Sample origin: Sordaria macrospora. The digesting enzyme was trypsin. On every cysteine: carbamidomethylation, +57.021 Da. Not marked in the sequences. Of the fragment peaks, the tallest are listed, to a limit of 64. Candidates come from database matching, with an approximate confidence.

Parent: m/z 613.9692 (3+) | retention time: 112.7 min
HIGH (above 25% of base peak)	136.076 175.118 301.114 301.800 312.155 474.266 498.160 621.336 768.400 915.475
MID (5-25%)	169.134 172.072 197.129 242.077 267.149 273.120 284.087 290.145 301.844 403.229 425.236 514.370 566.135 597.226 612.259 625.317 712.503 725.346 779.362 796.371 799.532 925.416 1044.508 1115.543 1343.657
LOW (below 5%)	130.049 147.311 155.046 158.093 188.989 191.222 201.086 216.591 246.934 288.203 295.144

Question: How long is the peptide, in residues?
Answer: 16 residues.

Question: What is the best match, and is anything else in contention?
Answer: NGEPVDLAEFFFALDR
Posterior probability: 99%

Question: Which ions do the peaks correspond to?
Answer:
b2-NH3: 155.05
y1-NH3: 158.09
internal-PV-CO: 169.13
b2: 172.07
y1: 175.12
internal-PV: 197.13
internal-AE: 201.09
internal-FF-CO: 267.15
a3: 273.12
b3-NH3: 284.09
y2: 290.15
internal-FF: 295.14
b3: 301.11
internal-PVD: 312.16
y3: 403.23
internal-PVDL: 425.24
y4: 474.27
b6: 612.26
y5: 621.34
internal-PVDLAE: 625.32
b7: 725.35
y6: 768.40
b8-NH3: 779.36
b8: 796.37
y7: 915.48
b9: 925.42
y8: 1044.51
y9: 1115.54
y11: 1343.66

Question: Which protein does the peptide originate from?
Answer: Glycerophosphodiester phosphodiesterase GDE1 (SMACR_02434, A0A8S8ZNP5), residues 38 to 53 (other genes whose proteins hold it: 1).

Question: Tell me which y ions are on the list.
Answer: y1, y2, y3, y4, y5, y6, y7, y8, y9 and y11.